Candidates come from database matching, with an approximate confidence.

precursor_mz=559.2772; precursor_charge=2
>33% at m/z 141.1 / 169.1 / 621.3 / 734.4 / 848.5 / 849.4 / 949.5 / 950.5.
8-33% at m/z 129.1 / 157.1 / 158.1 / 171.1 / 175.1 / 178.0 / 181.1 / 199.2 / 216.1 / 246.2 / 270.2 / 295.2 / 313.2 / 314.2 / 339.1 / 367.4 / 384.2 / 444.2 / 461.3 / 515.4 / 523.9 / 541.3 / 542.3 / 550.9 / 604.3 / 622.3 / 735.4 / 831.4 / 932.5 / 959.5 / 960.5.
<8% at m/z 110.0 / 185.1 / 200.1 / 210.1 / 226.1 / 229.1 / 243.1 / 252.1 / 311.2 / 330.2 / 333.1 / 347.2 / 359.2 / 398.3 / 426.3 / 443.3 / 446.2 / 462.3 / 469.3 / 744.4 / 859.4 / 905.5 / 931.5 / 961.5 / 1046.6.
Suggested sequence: APTNLC(cam)NTAR
Confidence in the match: 0.99
Elemental formula: C44H76N16O16S
Precursor mass error: +4.7 ppm
Intensity explained: 70%
Backbone bonds with an ion: 9 of 9
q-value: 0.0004
Species: Trypanosoma brucei
Observed mass: 1116.540 Da
Ions assigned:
| m/z | ion |
|---|---|
| 141.1 | a2 |
| 157.1 | y1-18 |
| 158.1 | y1-17 |
| 169.1 | b2 |
| 175.1 | y1 |
| 229.1 | y2-17 |
| 246.2 | y2 |
| 252.1 | b3-18 |
| 270.2 | b3 |
| 311.2 | y5^2 |
| 330.2 | y3-17 |
| 347.2 | y3 |
| 384.2 | b4 |
| 443.3 | y4-18 |
| 444.2 | y4-17 |
| 461.3 | y4 |
| 462.3 | y4+i |
| 469.3 | a5 |
| 523.9 | y9^2 |
| 604.3 | y5-17 |
| 621.3 | y5 |
| 622.3 | y5+i |
| 734.4 | y6 |
| 735.4 | y6+i |
| 831.4 | y7-17 |
| 848.5 | y7 |
| 849.4 | y7+i |
| 931.5 | y8-18 |
| 932.5 | y8-17 |
| 949.5 | y8 |
| 950.5 | y8+i |
| 1046.6 | y9 |

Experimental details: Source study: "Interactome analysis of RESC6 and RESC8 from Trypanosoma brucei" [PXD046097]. In terms of species, the sample is from Trypanosoma brucei. Cleavage enzyme: trypsin. Spectra were acquired by HCD fragmentation; the instrument was Orbitrap Fusion Lumos. Fragment tolerance: 0.5 m/z.